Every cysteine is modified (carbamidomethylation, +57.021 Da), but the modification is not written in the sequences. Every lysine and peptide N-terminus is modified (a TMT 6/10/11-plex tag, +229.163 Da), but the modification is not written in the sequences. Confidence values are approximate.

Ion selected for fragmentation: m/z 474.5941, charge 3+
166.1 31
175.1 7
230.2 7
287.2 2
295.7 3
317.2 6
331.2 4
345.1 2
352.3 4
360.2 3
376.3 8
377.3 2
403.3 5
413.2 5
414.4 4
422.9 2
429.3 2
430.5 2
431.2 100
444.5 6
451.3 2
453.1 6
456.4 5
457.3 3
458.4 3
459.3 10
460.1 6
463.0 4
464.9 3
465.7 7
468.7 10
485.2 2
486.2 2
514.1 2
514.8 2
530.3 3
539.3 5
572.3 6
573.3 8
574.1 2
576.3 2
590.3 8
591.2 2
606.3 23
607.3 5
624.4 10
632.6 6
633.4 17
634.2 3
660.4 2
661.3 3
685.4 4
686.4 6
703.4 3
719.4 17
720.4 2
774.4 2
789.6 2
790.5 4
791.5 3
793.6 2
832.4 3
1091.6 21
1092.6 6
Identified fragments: y1 +R = 175.1, y2 +R = 331.2, y2²⁺ = 166.1, y5 +SGD = 590.3, y5²⁺ = 295.7, y6 +I = 703.4, y6²⁺ = 352.3, y9²⁺ +NFI = 539.3, b1 +D = 345.1, b2 +N = 459.3, b3 +F = 606.3, b4 +I = 719.4, b5 +I = 832.4, b8 +SGD = 1091.6, b9²⁺ +R = 624.4, y4-NH3 = 486.2, y5-H2O = 572.3, y5-NH3 = 573.3, y6-H2O = 685.4, a1 = 317.2, a2 = 431.2, parent-H2O³⁺ = 468.7, y5-NH3 isotope = 574.1, y5 isotope = 591.2, b3 isotope = 607.3, b4 isotope = 720.4, b8 isotope = 1092.6
Rank 1: DNFIISGDRR
Confidence: 0.99
Other contenders: none found
Modifications: only the fixed ones; Formula: C58[13C]4H101N18[15N]O19; Error: -1.5 ppm; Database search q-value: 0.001; Protein match: Calnexin (Canx, P35564); Location: 437-446; Organism: Mus musculus; Neutral mass: 1420.760 Da

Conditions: Species of origin: Mus musculus. Proteins were subjected to digestion with trypsin. Mass spectrometer Orbitrap Fusion Lumos, fragmentation CID. Fragment m/z values are accurate only to about 0.5.